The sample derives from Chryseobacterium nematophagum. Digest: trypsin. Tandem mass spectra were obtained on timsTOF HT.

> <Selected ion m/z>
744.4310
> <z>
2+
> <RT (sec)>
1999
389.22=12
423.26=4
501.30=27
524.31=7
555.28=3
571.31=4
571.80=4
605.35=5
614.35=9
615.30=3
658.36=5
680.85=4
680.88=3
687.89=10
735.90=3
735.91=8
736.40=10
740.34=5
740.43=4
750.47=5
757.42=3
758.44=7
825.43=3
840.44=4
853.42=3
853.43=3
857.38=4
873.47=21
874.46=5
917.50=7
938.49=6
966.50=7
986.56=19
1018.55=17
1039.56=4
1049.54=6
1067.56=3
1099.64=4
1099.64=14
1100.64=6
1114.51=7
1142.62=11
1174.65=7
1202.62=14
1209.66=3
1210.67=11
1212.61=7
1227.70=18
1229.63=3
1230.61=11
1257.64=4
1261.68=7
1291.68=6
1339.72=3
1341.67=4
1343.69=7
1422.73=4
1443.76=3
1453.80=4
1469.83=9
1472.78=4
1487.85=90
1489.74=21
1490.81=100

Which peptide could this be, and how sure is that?
IFQLLDEKPEKK
Match probability: 0.99

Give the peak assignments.
501.30 y4 | 758.44 y6 | 873.47 y7 | 986.56 y8 | 1099.64 y9 | 1227.70 y10 | 614.35 y10(2+) | 687.89 y11(2+) | 389.22 b3 | 740.43 y6-H2O | 1210.67 y10-NH3 | 605.35 y10-H2O(2+) | 735.91 precursor-NH3(2+) | 1487.85 precursor

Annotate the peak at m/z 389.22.
m/z: 389.22 | Ion: b3 | Description: the first 3 residues (IFQ), charge 1+

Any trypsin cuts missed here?
Yes; the enzyme missed 1, after K11.

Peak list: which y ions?
y4, y6, y7, y8, y9, y10 and y11.

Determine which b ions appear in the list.
b3.